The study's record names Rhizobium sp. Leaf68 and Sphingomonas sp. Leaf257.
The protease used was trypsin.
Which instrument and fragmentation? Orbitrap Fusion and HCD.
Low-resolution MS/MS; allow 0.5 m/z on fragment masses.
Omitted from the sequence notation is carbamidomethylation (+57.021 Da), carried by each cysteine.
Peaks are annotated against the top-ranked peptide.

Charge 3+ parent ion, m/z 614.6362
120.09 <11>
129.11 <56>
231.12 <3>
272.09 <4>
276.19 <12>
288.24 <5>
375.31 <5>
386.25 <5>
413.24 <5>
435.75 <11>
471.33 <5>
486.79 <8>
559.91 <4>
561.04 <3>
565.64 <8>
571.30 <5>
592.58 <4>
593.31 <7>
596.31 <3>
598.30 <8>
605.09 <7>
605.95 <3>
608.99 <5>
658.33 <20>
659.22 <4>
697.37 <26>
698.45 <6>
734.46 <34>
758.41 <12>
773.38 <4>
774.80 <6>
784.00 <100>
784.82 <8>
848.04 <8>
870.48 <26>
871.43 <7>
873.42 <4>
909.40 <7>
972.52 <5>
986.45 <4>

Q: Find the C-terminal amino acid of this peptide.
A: Arginine, R.

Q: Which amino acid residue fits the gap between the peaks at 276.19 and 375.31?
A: It works out to 99.12, which fits valine (V) (residue mass 99.07).

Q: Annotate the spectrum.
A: 272.09 is y2 +PR; 386.25 is y3 +N; 571.30 is y5 +GQ; 658.33 is y6 +S; 773.38 is y7 +D; 870.48 is y8 +P; 734.46 is y12^2; 784.00 is y13^2 +V; 848.04 is y14^2 +K; 276.19 is b2 +FK; 375.31 is b3 +V; 972.52 is b7; 486.79 is b7^2; 435.75 is y8^2 or y11^3; 565.64 is y14^3 or y10-H2O^2; 120.09 is immonium F; 659.22 is y6 isotope; 871.43 is y8 isotope

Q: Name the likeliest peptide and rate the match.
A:
1. FKVYRYDPDSGQNPR (prob. 0.99)